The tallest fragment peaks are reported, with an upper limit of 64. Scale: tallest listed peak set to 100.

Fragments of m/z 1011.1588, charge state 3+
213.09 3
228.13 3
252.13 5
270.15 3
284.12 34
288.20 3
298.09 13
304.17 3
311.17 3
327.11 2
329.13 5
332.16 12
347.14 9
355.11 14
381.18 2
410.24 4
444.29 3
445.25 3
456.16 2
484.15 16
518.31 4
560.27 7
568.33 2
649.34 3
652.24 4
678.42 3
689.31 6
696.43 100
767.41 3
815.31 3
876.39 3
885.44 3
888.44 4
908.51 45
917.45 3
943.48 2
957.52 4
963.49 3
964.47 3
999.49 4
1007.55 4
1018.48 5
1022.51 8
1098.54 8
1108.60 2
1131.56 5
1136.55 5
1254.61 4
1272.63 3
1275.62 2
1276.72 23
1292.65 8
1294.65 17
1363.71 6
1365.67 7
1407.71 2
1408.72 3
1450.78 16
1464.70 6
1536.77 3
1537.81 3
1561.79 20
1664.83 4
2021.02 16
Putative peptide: C(+39.99)GPGEPAYIDEPVNVSSPATVPDPPELLK
Probability: 40%
Measured neutral mass: 3030.455 Da
Assignments: {"internal-PD": 213.09, "internal-PAT-H2O": 252.13, "internal-PAT": 270.15, "internal-PGE": 284.12, "b3": 298.09, "internal-PVN": 311.17, "a4": 327.11, "internal-PAY": 332.16, "b4": 355.11, "internal-PGEP": 381.18, "internal-PVNV": 410.24, "internal-PAYI": 445.25, "a5": 456.16, "b5": 484.15, "internal-PAYID": 560.27, "b7": 652.24, "y6-H2O": 678.42, "internal-PAYIDE": 689.31, "y6": 696.43, "b8": 815.31, "y8": 908.51, "y28 3+": 963.49, "y12": 1276.72, "y27-NH3 2+": 1407.71, "y14": 1450.78}

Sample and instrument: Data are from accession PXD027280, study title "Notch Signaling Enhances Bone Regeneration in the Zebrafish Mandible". The origin of the sample is Danio rerio. Protease used: trypsin. The spectra were recorded on Q Exactive HF. Multiply charged fragments may be listed at their singly charged m/z, since the data were charge-deconvoluted.